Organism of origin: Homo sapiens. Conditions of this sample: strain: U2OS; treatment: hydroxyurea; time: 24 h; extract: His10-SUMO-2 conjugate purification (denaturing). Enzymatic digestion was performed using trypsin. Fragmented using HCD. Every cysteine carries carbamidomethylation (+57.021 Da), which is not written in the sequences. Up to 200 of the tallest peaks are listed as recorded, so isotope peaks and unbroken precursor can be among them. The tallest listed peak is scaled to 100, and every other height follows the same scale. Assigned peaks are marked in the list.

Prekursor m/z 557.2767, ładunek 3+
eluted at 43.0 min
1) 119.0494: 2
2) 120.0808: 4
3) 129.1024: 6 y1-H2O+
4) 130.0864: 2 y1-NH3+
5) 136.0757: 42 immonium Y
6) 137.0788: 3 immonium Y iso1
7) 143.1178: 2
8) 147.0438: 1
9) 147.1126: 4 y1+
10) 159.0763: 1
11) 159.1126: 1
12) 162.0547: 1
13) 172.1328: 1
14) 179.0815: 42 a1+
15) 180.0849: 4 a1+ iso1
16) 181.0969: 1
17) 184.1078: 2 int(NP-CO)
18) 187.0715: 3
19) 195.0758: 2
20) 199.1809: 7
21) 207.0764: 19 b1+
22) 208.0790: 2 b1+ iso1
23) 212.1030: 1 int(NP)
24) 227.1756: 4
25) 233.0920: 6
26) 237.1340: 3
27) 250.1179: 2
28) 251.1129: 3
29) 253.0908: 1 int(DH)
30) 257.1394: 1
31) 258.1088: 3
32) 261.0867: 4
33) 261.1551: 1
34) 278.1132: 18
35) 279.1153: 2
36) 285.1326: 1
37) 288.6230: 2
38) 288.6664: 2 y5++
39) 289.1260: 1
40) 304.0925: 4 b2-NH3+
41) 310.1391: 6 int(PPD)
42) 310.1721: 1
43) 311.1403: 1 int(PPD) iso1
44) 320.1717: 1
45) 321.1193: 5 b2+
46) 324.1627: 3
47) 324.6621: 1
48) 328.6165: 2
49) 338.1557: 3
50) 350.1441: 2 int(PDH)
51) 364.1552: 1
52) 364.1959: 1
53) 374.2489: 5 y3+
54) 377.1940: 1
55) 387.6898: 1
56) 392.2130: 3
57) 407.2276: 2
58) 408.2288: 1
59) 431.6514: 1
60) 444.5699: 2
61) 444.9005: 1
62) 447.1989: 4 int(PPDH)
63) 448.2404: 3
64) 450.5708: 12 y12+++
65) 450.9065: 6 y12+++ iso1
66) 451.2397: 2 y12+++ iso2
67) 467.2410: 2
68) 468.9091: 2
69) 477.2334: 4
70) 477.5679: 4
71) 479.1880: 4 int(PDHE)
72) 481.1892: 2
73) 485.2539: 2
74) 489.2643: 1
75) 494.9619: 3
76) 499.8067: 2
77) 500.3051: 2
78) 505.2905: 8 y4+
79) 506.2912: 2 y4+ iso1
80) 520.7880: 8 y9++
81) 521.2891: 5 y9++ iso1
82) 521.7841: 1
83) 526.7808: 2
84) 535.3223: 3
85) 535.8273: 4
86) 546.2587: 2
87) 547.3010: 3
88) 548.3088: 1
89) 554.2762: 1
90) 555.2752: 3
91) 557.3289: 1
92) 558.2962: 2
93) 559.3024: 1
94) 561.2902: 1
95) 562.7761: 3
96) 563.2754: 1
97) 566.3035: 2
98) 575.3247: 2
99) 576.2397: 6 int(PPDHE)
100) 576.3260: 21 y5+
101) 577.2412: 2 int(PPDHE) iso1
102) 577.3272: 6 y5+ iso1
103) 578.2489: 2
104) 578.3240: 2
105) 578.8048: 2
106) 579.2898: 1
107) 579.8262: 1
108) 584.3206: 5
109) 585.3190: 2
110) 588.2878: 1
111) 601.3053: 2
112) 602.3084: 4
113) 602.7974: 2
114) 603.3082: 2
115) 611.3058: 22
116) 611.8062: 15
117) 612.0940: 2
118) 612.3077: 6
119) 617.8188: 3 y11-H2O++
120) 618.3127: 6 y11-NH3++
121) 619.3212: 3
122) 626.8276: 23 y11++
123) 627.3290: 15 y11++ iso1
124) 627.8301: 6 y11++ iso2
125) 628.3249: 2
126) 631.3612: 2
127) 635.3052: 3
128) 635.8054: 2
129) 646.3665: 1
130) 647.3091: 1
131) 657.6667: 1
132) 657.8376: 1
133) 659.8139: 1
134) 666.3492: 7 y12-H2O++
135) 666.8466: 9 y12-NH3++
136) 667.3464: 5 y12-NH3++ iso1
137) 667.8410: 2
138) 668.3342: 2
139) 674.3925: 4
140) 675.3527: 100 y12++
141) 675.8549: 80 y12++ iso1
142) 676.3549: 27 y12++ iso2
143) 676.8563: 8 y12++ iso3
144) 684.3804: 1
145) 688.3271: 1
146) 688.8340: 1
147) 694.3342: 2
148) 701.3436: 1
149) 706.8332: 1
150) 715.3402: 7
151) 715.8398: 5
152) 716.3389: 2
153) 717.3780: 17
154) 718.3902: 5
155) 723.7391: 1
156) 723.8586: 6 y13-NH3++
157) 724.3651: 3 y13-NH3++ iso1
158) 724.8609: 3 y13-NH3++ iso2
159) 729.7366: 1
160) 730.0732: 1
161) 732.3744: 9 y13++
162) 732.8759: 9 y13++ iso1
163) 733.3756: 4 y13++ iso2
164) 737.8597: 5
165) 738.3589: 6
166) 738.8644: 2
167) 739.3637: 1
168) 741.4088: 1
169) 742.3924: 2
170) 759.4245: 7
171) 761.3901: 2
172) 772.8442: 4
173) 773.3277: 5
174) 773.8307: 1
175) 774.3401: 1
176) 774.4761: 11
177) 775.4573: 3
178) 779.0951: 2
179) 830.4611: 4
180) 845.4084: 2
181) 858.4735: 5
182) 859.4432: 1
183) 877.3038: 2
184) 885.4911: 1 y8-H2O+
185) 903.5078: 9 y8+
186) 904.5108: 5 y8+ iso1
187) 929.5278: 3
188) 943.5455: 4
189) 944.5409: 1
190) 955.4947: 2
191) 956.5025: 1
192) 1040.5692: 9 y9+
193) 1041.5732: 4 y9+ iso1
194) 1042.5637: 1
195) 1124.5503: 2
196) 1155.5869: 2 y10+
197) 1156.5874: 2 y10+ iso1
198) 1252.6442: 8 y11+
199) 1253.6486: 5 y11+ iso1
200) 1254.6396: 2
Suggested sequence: [Carbamyl]-YNPPDHEVVAMARK
How sure: 0.99
Chemical formula: C72H112N22O22S
Calculated mass: 1668.8042 Da
Error: +2.4 ppm
Intensity explained: 62%
Bond coverage: 10 of 13
Neutral mass: 1668.808 Da
Order taken from the database: E7-V9, A12-R13